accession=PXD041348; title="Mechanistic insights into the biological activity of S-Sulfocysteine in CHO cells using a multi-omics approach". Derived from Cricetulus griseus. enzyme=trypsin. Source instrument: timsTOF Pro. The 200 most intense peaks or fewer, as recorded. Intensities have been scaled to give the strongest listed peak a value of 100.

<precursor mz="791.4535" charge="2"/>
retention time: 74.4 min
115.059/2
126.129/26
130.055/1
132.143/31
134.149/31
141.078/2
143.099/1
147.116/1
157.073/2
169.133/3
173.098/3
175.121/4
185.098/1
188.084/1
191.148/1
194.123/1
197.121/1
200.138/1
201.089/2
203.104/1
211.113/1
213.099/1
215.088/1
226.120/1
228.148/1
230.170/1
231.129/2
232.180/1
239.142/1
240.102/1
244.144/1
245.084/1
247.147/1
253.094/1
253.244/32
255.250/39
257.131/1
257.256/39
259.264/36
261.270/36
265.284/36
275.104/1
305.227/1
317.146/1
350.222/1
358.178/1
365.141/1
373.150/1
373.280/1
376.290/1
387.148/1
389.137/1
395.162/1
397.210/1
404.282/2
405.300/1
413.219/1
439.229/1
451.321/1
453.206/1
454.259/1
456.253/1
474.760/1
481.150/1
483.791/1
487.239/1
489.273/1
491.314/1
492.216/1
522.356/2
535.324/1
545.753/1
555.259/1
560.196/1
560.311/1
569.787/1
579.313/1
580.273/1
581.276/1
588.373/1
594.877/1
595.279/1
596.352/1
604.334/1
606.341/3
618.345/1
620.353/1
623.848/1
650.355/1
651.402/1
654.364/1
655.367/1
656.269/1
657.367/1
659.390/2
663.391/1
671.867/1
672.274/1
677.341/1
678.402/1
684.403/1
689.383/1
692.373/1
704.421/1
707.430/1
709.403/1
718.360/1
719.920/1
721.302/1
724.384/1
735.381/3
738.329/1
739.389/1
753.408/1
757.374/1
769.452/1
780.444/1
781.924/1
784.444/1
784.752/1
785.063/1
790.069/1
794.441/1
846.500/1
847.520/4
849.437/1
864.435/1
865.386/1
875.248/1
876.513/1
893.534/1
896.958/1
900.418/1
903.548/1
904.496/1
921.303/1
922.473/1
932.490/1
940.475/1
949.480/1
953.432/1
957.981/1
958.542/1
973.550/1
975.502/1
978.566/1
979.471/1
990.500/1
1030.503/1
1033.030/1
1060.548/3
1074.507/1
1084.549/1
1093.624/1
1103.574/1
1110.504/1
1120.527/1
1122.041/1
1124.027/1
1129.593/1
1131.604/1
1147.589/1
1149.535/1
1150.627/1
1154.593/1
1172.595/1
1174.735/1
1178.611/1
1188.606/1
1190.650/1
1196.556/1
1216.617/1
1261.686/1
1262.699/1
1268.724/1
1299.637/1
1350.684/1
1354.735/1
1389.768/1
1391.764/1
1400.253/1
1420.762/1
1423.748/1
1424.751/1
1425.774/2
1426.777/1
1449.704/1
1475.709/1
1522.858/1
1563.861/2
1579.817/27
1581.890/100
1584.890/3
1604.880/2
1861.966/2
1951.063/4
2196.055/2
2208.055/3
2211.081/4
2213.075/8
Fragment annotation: 451.32 [y1] | 522.36 [y2] | 651.40 [y3] | 847.52 [y5] | 1178.61 [y8] | 404.28 [b1] | 491.31 [b2] | 606.34 [b3] | 735.38 [b4] | 1060.55 [b7] | 376.29 [a1] | 1581.89 [precursor] | 126.13 [reporter] | 132.14 [reporter] | 134.15 [reporter]
Proposed peptides:
1) [TMTpro]-VSDEPVEAK[TMTpro] (highly likely, 90%)
Elemental formula: C57[13C]14H118N12[15N]4O23
Calculated mass: 1580.8907 Da
Error: +1.1 ppm
Cleavages seen: 7 of 8
Source protein: Ribonuclease H2 subunit B (Rnaseh2b, A0A061IKH0)
Taxon: Cricetulus griseus
Observed mass: 1580.892 Da
Residues the ladder does not order: P5-V6
Apparently also in the isolation window: [TMTpro]-DASSAQDEAPEALAPRPPSR [z=3] - 456.25 [y4] | 780.44 [y7] | 864.44 [b6] | 893.53 [y8]